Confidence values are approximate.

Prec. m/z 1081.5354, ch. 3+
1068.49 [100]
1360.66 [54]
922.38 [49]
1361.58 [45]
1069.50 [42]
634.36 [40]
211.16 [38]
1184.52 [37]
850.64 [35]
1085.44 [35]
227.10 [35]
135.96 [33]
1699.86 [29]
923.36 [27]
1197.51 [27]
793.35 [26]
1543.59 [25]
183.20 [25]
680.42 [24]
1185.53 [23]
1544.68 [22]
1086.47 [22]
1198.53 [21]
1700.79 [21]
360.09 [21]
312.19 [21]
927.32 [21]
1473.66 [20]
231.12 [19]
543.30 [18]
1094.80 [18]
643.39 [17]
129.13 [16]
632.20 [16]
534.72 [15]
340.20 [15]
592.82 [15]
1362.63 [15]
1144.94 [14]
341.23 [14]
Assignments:
  1068.49 y8+
  534.72 y8++
  1197.51 y9+ +E
  1360.66 y10+ +Y
  1473.66 y11+ +I
  1699.86 y13+ +PE
  850.64 y13++
  793.35 b8+
  922.38 b9+ +E
  1085.44 b10+ +Y
  543.30 b10++
  1184.52 b11+ +V
  592.82 b11++
  643.39 b12++ +T
  1543.59 b14+ +EE
  135.96 imm Y
  923.36 b9+ isotope
  1069.50 y8+ isotope
  1086.47 b10+ isotope
  1185.53 b11+ isotope
  1198.53 y9+ isotope
  1361.58 y10+ isotope
  1544.68 b14+ isotope
  1700.79 y13+ isotope
Peptide call: PPAADVEIEYVTEEPEIYEPNFIFFKR
Conf.: probable
Monoisotopic mass: 3241.5859 Da
Precursor mass error: -0.5 ppm
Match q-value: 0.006
Protein: Splicing factor 3B subunit 2 (Sf3b2, Q3UJB0)
Protein positions: 345-371
Species: Mus musculus
Order taken from the database: P1-I8, P15-E16, P20-R27

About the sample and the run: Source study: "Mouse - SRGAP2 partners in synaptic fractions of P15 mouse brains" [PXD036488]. Taxonomy: Mus musculus. Sample details: strain: Swiss; material: brain synaptic membrane fraction; time: postnatal day 15; extract: co-immunoprecipitation, on-bead tryptic digest. Proteins were digested with trypsin. Precursors were fragmented using HCD; instrument: Orbitrap Fusion. The fragment scans are low resolution (about ±0.5 m/z).